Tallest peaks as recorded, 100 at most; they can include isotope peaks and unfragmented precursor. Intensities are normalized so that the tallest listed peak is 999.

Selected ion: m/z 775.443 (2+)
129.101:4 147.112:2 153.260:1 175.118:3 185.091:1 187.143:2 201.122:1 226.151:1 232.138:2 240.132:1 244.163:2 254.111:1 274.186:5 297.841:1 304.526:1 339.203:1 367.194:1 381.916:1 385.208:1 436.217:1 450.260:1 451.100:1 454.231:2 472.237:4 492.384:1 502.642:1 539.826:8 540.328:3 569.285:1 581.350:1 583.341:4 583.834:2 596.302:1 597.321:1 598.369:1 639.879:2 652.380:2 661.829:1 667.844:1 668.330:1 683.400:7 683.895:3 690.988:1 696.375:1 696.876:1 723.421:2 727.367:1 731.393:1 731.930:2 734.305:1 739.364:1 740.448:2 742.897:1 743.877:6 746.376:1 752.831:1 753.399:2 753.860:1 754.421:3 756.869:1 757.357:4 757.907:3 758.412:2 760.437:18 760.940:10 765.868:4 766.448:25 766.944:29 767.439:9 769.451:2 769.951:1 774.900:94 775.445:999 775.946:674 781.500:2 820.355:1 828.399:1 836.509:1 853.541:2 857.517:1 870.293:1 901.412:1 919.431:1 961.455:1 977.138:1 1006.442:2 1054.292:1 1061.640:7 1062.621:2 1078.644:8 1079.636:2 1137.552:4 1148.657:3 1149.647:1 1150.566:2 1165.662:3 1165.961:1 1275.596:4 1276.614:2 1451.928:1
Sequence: SPSLSPQLAAPIRGR
Estimated probability: 0.99
Explained intensity: 89%
Cleavages seen: 11 of 14
Precursor neutral mass: 1548.871 Da
Residues the ladder does not order: P11-R13
Fragment matches:
m/z 175.118: y1
m/z 232.138: y2
m/z 598.369: y5
m/z 740.448: y7
m/z 853.541: y8
m/z 1078.644: y10
m/z 539.826: y10^2
m/z 1165.662: y11
m/z 583.341: y11^2
m/z 639.879: y12^2
m/z 683.400: y13^2
m/z 731.930: y14^2
m/z 185.091: b2
m/z 385.208: b4
m/z 472.237: b5
m/z 569.285: b6
m/z 581.350: y5-NH3
m/z 652.380: y6-NH3
m/z 723.421: y7-NH3
m/z 836.509: y8-NH3
m/z 1061.640: y10-NH3
m/z 1148.657: y11-NH3
m/z 254.111: b3-H2O
m/z 367.194: b4-H2O
m/z 454.231: b5-H2O
m/z 766.448: precursor-H2O^2
m/z 766.944: precursor-NH3^2
m/z 775.445: precursor^2
m/z 201.122: int SL
m/z 240.132: int AAP
m/z 339.203: int PQL
m/z 540.328: y10^2 iso1
m/z 683.895: y13^2 iso1
m/z 767.439: precursor-NH3^2 iso1
m/z 775.946: precursor^2 iso1

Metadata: Conditions of this sample: run type: standard. Peptides were fragmented with HCD. Source: synthetic peptides.